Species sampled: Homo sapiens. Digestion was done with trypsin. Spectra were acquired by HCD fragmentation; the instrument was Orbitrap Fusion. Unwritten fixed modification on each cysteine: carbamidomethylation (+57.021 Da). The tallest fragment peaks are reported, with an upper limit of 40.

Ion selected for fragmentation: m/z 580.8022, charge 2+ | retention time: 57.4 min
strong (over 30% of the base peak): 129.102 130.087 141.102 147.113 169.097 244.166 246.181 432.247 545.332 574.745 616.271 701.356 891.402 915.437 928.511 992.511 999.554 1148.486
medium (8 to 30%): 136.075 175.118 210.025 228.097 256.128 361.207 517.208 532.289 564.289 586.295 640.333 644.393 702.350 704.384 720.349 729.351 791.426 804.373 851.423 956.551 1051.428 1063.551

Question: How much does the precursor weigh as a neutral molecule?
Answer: 1159.590 Da, i.e. (m/z − 1.00728) × 2.

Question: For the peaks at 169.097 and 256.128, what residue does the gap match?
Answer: For a gap of 87.031, the match is serine (S), with residue mass 87.032.

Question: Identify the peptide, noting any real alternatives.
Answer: PASNM[Oxidation]AIVDVK
Match confidence: 99%

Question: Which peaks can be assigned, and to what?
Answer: 246.181 is y2; 129.102 is y1-H2O; 147.113 is y1; 141.102 is a2; 169.097 is b2; 992.511 is y9; 928.511 is y9-CH4SO; 915.437 is b9; 130.087 is y1-NH3; 644.393 is y6; 1063.551 is y10; 517.208 is b5; 851.423 is b9-CH4SO; 256.128 is b3; 361.207 is y3; 791.426 is y7

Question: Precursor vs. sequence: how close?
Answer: The calculated m/z is 580.8026, so the error is -0.7 ppm.